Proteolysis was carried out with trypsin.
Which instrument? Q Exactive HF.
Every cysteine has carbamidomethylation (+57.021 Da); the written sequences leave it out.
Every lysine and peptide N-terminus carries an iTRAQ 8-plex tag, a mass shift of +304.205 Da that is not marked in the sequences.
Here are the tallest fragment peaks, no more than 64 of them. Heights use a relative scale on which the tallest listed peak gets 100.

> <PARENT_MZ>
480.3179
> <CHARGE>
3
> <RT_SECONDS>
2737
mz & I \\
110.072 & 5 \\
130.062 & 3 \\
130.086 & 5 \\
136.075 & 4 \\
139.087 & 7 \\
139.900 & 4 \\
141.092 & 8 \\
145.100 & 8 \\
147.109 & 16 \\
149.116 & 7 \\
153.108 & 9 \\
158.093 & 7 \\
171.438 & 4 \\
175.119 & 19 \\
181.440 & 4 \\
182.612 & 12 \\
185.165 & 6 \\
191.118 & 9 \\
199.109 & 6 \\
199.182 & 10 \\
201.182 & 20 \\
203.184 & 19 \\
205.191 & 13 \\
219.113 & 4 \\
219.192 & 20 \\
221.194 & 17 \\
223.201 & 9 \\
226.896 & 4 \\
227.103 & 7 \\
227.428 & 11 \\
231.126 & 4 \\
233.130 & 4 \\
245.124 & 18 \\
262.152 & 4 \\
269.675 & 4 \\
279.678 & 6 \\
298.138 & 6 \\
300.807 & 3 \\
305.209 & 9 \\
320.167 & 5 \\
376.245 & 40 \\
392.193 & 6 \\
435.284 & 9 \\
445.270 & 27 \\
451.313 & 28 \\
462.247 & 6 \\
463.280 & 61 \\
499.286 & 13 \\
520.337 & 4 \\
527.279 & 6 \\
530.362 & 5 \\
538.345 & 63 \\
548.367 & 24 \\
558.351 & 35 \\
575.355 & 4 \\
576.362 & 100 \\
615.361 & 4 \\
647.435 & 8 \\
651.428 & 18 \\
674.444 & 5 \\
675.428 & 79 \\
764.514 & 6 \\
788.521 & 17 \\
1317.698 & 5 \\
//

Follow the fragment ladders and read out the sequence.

A precursor at m/z 480.3179 with charge 3+ means a neutral mass of 1437.932 Da.

y ions in order from the C-terminus, measured from water plus a proton (19.018):
y1 451.313: +432.295 = K(+304.21)
y2 538.345: +87.032 = S
y3 651.428: +113.083 = L/I
y4 764.514: +113.086 = L/I
Intact peptide (MH+) less the final y ion: 674.43 = a gap, left open

b series, N-terminal residue first, counted from a proton (1.007):
b1 376.245: +375.238 = A with the terminal +304.21
b2 463.280: +87.035 = S
b3 576.362: +113.082 = L/I
b4 675.428: +99.066 = V
b5 788.521: +113.093 = L/I
From the last b ion to the whole peptide (MH+ - H2O): 632.41 = a gap, left open

It matches ASLVLLSK, which is 1437.938 Da by calculation. The steps do not tell L from I, so the letters chosen there are not shown by the ladders.

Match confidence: high
Annotated peaks:
269.675  y2^2
305.209  cleaved tag
376.245  b1
435.284  a2
445.270  b2-18
451.313  y1
463.280  b2
520.337  y2-18
538.345  y2
548.367  a3
558.351  b3-18
576.362  b3
647.435  a4
651.428  y3
675.428  b4
764.514  y4
788.521  b5